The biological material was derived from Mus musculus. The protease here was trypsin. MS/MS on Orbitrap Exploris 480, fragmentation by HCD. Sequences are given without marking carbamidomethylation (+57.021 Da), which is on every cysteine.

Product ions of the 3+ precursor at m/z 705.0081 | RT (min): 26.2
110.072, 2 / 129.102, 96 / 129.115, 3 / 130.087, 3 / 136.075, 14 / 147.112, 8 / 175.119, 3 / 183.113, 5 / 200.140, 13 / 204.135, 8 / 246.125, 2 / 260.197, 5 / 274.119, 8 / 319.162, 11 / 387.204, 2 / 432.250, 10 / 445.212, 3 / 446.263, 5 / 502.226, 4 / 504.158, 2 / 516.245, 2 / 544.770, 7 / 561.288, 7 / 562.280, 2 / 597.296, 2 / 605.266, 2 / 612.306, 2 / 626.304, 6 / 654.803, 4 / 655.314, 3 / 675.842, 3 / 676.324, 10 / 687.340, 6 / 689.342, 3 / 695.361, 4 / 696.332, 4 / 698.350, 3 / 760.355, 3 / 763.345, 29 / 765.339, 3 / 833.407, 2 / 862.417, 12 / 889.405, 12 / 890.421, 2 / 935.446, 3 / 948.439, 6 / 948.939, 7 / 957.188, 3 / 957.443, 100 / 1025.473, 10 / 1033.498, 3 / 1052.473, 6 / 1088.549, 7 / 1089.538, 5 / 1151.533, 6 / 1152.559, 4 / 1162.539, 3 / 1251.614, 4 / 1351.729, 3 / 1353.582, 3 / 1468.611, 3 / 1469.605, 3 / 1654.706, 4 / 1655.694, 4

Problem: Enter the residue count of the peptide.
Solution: It contains 18 residues.

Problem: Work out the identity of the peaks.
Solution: 147.112 y1 +K, 260.197 y2 +L, 446.263 y4 +GE, 561.288 y5 +D, 676.324 y6 +D, 763.345 y7 +S, 862.417 y8 +V, 1025.473 y9 +Y, 957.443 y16++, 200.140 b2 +AK, 1088.549 b9, 544.770 b9++, 1251.614 b10 +Y, 626.304 b10++, 675.842 b11++ +V, 129.102 y1-H2O, 130.087 y1-NH3, 948.439 y16-H2O++, 948.939 y16-NH3++, 183.113 b2-NH3, 597.296 PVRDE internal, 129.115 imm(R), 136.075 imm(Y)

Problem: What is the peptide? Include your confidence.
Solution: AKPVRDEYEYVSDDGELK
Confidence: 99%

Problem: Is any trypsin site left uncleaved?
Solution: Yes, 1: after R5.

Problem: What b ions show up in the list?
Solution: b2, b9, b10 and b11.